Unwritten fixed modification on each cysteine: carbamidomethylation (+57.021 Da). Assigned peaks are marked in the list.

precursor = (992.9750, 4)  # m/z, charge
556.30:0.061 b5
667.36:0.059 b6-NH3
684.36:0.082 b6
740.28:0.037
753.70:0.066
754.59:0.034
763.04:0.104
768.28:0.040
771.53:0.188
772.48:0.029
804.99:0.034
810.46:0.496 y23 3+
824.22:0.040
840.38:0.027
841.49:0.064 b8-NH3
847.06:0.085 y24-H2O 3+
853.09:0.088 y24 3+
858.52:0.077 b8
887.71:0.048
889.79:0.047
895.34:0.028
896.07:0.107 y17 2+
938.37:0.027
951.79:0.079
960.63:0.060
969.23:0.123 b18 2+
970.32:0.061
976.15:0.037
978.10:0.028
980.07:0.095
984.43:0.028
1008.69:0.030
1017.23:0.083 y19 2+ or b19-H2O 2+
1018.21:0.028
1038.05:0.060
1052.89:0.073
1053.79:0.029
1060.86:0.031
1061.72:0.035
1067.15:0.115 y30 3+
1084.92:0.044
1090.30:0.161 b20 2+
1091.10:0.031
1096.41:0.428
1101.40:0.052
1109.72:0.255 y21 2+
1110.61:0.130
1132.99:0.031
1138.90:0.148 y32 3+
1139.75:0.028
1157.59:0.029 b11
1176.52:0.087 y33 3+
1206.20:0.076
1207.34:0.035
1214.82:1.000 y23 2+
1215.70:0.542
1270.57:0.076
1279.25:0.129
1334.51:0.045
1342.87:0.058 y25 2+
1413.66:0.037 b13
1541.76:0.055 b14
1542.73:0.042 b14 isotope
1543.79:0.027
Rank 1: LNSQLQSSQGNQQQPINANQQQAGGNVDTMNAAEKEK - fairly confident
Modified residues: none
Precursor mass error: +0.8 ppm
Explained intensity: 52%
Protein: Golgi integral membrane protein 4 (CGI_10014123, K1PP50)
Protein positions: 165-201
Species: Magallana gigas
Stretches of unproven order: L1-Q4, Q9-N11, P15-I16, N17-A18, N19-Q20, Q21-K37

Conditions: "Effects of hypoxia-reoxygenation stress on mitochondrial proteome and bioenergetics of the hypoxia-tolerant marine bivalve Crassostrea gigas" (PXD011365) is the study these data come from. The sample derives from Magallana gigas. Recorded for this sample: material: gill mitochondria; extract: phosphoprotein-enriched mitochondrial proteins. Digested with trypsin. Tandem mass spectra were obtained by CID. MS2 resolution: low (0.5 m/z tolerance).